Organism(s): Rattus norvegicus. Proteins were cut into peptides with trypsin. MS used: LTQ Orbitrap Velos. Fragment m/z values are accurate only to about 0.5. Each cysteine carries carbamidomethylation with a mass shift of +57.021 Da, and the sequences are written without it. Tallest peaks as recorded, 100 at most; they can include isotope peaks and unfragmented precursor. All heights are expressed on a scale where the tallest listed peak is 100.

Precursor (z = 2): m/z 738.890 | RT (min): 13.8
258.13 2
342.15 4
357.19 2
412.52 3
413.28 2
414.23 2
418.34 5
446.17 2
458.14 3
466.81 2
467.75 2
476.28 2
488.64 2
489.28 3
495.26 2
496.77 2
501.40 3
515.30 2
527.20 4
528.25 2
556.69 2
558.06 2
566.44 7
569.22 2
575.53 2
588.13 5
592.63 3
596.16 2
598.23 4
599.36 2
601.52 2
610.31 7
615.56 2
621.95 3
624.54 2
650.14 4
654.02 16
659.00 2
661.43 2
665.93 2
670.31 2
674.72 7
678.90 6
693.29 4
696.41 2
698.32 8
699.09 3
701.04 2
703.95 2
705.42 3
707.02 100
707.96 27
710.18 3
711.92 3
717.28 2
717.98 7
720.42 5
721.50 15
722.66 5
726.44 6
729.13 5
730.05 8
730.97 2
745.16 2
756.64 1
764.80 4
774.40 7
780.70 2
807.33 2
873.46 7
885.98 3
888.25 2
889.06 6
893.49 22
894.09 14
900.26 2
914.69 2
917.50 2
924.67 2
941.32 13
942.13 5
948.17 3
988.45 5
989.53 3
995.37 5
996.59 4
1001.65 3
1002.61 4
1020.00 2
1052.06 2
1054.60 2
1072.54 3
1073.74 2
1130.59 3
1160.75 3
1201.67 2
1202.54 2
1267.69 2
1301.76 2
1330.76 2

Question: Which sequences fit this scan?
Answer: GLSM(ox)AKEGVVAAAEK
Match confidence: 99%

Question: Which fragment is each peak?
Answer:
* 654.02 = y(13)^2
* 873.46 = y(9)
* 418.34 = y(4)
* 588.13 = y(6)
* 988.45 = b(10)
* 489.28 = y(5)
* 458.14 = b(5)-H2O
* 1072.54 = y(11)
* 1130.59 = b(12)
* 989.53 = b(10) iso1

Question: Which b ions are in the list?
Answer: b10 and b12.

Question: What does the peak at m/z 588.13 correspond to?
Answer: That peak, m/z 588.13, is y(6): the last 6 residues (VAAAEK), charge 1+.

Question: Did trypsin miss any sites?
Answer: Uncut after K6; total 1.